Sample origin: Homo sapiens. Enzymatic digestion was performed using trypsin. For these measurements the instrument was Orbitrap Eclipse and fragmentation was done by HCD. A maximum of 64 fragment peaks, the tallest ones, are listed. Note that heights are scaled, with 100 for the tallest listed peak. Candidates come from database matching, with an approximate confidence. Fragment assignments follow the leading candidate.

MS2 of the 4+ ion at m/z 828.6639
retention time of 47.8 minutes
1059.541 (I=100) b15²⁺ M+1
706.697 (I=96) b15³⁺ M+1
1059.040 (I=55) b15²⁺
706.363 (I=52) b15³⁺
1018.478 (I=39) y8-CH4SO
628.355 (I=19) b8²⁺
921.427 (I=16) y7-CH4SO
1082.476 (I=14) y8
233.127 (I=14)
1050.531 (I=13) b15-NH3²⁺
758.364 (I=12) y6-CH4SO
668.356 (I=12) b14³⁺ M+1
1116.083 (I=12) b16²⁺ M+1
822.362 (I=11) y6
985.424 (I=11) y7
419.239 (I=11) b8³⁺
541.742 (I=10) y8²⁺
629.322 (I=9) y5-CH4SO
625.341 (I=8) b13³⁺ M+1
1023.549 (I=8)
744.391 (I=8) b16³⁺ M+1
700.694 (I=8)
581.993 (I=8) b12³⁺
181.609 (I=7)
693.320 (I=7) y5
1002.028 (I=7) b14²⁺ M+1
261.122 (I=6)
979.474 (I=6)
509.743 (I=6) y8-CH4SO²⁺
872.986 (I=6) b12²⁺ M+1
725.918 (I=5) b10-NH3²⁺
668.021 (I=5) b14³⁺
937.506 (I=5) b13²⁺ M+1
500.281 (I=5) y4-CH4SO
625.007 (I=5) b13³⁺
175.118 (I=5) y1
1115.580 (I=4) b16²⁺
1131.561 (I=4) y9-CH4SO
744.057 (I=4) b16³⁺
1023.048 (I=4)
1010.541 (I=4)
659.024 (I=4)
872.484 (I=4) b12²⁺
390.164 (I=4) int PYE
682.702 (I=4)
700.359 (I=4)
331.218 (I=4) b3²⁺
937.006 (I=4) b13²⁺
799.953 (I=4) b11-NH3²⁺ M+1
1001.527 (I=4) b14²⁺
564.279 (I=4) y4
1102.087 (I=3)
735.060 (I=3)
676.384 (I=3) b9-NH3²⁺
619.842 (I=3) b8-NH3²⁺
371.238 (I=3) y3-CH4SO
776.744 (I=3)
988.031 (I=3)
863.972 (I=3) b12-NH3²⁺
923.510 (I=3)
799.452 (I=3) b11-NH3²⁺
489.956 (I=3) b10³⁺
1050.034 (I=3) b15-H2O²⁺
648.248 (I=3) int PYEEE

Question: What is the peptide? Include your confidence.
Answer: [+304.2071]-LSRPERPDLVFEEEDLPYEEEIM[+15.9949]R 99%

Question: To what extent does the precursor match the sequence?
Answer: Theoretical m/z = 828.6661, thus error = -2.6 ppm.